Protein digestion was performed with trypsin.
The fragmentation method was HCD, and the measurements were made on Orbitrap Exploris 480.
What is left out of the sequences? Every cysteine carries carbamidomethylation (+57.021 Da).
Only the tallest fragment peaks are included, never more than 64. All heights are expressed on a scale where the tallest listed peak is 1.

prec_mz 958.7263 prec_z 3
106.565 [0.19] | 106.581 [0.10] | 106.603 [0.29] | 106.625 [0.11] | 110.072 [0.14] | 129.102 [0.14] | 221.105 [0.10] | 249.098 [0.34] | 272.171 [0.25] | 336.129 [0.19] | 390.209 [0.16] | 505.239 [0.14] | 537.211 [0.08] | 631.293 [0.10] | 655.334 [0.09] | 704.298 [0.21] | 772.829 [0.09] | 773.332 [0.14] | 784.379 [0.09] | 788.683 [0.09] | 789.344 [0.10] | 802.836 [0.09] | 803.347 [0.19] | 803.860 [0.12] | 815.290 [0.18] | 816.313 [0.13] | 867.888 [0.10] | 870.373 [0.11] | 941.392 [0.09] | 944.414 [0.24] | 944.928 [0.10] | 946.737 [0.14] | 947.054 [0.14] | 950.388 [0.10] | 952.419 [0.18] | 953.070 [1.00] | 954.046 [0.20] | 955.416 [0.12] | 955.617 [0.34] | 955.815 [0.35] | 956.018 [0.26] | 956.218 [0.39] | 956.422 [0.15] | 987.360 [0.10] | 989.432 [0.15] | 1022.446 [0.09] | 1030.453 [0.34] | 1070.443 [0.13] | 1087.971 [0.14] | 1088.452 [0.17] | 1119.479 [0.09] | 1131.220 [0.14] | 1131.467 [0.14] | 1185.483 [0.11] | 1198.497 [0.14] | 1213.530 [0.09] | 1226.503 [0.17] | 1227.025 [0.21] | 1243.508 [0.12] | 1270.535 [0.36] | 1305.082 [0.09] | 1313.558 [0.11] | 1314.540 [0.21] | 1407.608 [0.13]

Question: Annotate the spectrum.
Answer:
m/z 390.209: y3 +TNR
m/z 505.239: y4 +D
m/z 1213.530: y11
m/z 1270.535: y12 +G
m/z 1407.608: y13 +H
m/z 704.298: y13(2+)
m/z 772.829: y14(2+) +H
m/z 944.414: y17(2+) +TNK
m/z 1030.453: y19(2+) +GD
m/z 1087.971: y20(2+) +D
m/z 1226.503: y23(2+) +GGY
m/z 1313.558: y25(2+) +SS
m/z 249.098: b2 +(-17.03)-QH
m/z 336.129: b3 +S
m/z 537.211: b6 +SGG
m/z 815.290: b8 +YD
m/z 987.360: b10 +GD
m/z 802.836: b15(2+)
m/z 989.432: b20(2+)
m/z 1185.483: b23(2+) +YND
m/z 221.105: a2
m/z 953.070: p-NH3(3+)
m/z 110.072: immonium H
m/z 773.332: y14(2+) iso1

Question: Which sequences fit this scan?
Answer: (-17.03)-QHSSGGYDGDTNKHHGTTGGYNDDTNR
Probability: 99%

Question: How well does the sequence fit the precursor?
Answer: The theoretical value, m/z 958.7280, yields a relative error of -1.8 ppm.

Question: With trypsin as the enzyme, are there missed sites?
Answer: missed=1; after K13.

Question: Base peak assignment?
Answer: Peak at m/z 953.070, assigned p-NH3(3+): the whole peptide after loss of ammonia.